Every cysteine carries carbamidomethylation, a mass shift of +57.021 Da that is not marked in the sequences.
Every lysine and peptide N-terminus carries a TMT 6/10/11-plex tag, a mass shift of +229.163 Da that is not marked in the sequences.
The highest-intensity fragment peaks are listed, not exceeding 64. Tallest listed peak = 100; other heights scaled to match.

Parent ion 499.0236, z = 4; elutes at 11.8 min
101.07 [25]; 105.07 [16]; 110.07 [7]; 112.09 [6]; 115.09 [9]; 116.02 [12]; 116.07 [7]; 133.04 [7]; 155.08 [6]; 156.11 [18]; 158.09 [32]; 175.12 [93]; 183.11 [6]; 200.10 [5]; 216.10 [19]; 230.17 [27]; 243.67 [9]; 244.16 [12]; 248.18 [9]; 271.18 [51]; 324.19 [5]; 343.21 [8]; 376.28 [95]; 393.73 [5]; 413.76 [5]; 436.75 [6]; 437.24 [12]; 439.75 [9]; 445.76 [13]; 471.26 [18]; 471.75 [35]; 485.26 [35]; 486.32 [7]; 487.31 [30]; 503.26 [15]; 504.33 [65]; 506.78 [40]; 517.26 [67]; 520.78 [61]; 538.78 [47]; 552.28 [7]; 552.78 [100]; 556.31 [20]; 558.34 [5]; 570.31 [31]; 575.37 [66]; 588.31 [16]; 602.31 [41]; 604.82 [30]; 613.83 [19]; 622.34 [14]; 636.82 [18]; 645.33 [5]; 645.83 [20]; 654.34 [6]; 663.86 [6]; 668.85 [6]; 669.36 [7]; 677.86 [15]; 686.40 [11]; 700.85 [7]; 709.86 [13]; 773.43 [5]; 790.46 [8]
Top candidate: M(+15.99)RPGVSCAVSQAQK
P(correct): 0.99
Precursor mass error: +0.1 ppm; Matched intensity: 49%; Backbone bonds with an ion: 9 of 13; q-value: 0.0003; Protein: Large ribosomal subunit protein uL6 (RPL9, A0A1D5NVI1); Organism: Gallus gallus
Peak labels:
101.07 [25] (Q immonium); 105.07 [16] (unassigned); 110.07 [7] (unassigned); 112.09 [6] (R-NH3 immonium); 115.09 [9] (unassigned); 116.02 [12] (unassigned); 116.07 [7] (unassigned); 133.04 [7] (C(cam) immonium); 155.08 [6] (PG internal); 156.11 [18] (unassigned); 158.09 [32] (unassigned); 175.12 [93] (unassigned); 183.11 [6] (unassigned); 200.10 [5] (QA internal); 216.10 [19] (SQ internal); 230.17 [27] (tag ion); 243.67 [9] (unassigned); 244.16 [12] (y2-NH3++); 248.18 [9] (unassigned); 271.18 [51] (unassigned); 324.19 [5] (unassigned); 343.21 [8] (unassigned); 376.28 [95] (y1); 393.73 [5] (b5++); 413.76 [5] (unassigned); 436.75 [6] (y6-NH3++); 437.24 [12] (b6++); 439.75 [9] (unassigned); 445.76 [13] (unassigned); 471.26 [18] (unassigned); 471.75 [35] (unassigned); 485.26 [35] (unassigned); 486.32 [7] (y2-H2O); 487.31 [30] (y2-NH3); 503.26 [15] (unassigned); 504.33 [65] (y2); 506.78 [40] (unassigned); 517.26 [67] (b7++); 520.78 [61] (unassigned); 538.78 [47] (unassigned); 552.28 [7] (unassigned); 552.78 [100] (b8++); 556.31 [20] (unassigned); 558.34 [5] (y3-NH3); 570.31 [31] (unassigned); 575.37 [66] (y3); 588.31 [16] (unassigned); 602.31 [41] (b9++); 604.82 [30] (unassigned); 613.83 [19] (unassigned); 622.34 [14] (unassigned); 636.82 [18] (b10-H2O++); 645.33 [5] (y10-NH3++); 645.83 [20] (b10++); 654.34 [6] (unassigned); 663.86 [6] (unassigned); 668.85 [6] (unassigned); 669.36 [7] (b4-H2O); 677.86 [15] (unassigned); 686.40 [11] (y4-NH3); 700.85 [7] (b11-H2O++); 709.86 [13] (b11++); 773.43 [5] (y5-NH3); 790.46 [8] (y5)

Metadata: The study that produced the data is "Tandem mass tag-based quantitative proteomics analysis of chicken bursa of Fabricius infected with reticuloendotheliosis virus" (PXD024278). This sample is of Gallus gallus origin. Peptides were produced with trypsin as the protease. Instrument used: Q Exactive Plus. Fragmentation used: HCD.